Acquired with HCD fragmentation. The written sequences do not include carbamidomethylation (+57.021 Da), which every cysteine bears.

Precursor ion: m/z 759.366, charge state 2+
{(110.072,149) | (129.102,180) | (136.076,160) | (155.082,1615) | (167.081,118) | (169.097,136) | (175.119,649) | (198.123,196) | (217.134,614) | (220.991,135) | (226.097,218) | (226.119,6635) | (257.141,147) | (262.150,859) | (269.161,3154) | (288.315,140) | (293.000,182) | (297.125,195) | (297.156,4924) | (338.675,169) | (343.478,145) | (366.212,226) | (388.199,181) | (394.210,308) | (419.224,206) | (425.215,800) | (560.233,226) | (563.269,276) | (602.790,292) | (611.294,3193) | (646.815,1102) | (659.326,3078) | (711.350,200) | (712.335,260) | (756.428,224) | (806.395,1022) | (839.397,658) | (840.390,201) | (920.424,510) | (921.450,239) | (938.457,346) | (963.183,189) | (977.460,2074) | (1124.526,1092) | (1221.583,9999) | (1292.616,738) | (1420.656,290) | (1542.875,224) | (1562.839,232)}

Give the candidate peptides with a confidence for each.
PGAAPFGNFPHYSR - 99%

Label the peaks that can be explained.
- 110.072: immonium H
- 136.076: immonium Y
- 155.082: b2
- 169.097: internal AP
- 175.119: y1
- 198.123: a3
- 226.119: b3
- 262.150: y2
- 269.161: a4
- 297.156: b4
- 366.212: a5
- 394.210: b5
- 425.215: y3
- 611.294: y10++
- 646.815: y11++
- 659.326: y5
- 712.335: b8
- 806.395: y6
- 938.457: b10-H2O
- 977.460: y8
- 1124.526: y9
- 1221.583: y10
- 1292.616: y11

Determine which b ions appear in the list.
b2, b3, b4, b5 and b8.

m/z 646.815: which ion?
Assignment for m/z 646.815: y11++, i.e. the last 11 residues (APFGNFPHYSR), charge 2+.

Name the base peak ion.
What appears at m/z 1221.583 is y10, namely the last 10 residues (PFGNFPHYSR), charge 1+.